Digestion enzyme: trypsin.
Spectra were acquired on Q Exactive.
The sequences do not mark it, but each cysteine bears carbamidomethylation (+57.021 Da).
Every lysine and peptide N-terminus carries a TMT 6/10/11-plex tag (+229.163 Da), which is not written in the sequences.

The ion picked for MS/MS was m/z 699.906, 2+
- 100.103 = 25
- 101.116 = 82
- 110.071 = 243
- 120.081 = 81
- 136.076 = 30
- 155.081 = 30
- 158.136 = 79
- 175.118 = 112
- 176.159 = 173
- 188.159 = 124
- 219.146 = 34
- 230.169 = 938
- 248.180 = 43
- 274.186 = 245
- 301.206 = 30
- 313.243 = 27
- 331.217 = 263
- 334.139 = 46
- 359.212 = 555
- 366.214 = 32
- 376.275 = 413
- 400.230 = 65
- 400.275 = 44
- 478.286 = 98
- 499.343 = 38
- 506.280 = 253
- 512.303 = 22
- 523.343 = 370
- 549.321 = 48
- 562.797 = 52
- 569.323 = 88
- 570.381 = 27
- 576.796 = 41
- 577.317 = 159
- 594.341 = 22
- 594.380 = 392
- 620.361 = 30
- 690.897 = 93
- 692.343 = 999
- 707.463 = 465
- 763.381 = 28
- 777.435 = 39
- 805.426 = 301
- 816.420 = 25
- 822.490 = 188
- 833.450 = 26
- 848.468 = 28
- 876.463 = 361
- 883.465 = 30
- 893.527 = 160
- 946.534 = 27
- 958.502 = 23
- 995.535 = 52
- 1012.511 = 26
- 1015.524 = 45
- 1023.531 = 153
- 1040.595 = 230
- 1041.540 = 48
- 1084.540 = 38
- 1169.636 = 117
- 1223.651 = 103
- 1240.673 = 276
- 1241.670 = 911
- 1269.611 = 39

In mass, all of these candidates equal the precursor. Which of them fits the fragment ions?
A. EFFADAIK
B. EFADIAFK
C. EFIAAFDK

Choice B, EFADIAFK. Count the b and y ions that match: 6 for A, 14 for B and 6 for C.

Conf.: high, 99%
What each peak is:
120.081 imm(F)
230.169 tag ion
331.217 a1
334.139 int FAD
359.212 b1
376.275 y1
478.286 a2
506.280 b2
523.343 y2
549.321 a3
577.317 b3
594.380 y3
690.897 precursor-H2O^2+
692.343 b4
707.463 y4
777.435 a5
805.426 b5
822.490 y5
848.468 a6
876.463 b6
893.527 y6
995.535 a7
1023.531 b7
1040.595 y7